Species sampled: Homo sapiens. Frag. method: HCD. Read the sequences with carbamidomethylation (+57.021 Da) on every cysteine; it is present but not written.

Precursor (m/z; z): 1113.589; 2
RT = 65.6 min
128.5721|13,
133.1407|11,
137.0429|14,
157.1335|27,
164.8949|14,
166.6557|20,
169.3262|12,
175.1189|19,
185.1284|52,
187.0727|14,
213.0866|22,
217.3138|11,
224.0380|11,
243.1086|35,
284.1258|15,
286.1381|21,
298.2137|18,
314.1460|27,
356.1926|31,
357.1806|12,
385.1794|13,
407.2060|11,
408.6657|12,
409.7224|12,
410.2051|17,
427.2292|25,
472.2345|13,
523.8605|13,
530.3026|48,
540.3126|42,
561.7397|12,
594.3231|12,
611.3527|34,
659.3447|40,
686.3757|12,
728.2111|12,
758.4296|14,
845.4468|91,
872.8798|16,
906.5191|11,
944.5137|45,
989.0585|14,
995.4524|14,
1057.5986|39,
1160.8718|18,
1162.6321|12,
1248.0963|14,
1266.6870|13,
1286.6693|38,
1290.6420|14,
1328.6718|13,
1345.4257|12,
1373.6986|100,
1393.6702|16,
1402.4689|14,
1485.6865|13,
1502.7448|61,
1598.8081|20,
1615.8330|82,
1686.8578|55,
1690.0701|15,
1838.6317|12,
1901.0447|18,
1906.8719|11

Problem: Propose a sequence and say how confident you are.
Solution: ALLNQALESNDLVSVQ[Deamidated]NQLR
Probability correct: 98%

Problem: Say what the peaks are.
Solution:
| m/z | ion |
|---|---|
| 157.1335 | a2 |
| 175.1189 | y1 |
| 185.1284 | b2 |
| 243.1086 | NQ internal |
| 298.2137 | b3 |
| 314.1460 | NQA internal |
| 356.1926 | LNQ internal |
| 427.2292 | LNQA internal |
| 530.3026 | y4 |
| 540.3126 | b5 |
| 594.3231 | b6-NH3 |
| 611.3527 | b6 |
| 659.3447 | y5 |
| 845.4468 | y7 |
| 944.5137 | y8 |
| 1057.5986 | y9 |
| 1286.6693 | y11 |
| 1373.6986 | y12 |
| 1502.7448 | y13 |
| 1598.8081 | y14-NH3 |
| 1615.8330 | y14 |
| 1686.8578 | y15 |

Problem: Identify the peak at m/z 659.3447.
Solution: m/z 659.3447 is identified as y5, representing the last 5 residues (QNQLR), charge 1+.

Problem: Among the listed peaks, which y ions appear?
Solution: y1, y4, y5, y7, y8, y9, y11, y12, y13, y14 and y15.

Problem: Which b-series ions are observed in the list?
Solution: b2, b3, b5 and b6.

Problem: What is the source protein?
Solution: Ras GTPase-activating-like protein IQGAP2 (IQGAP2, Q13576), residues 376 to 395.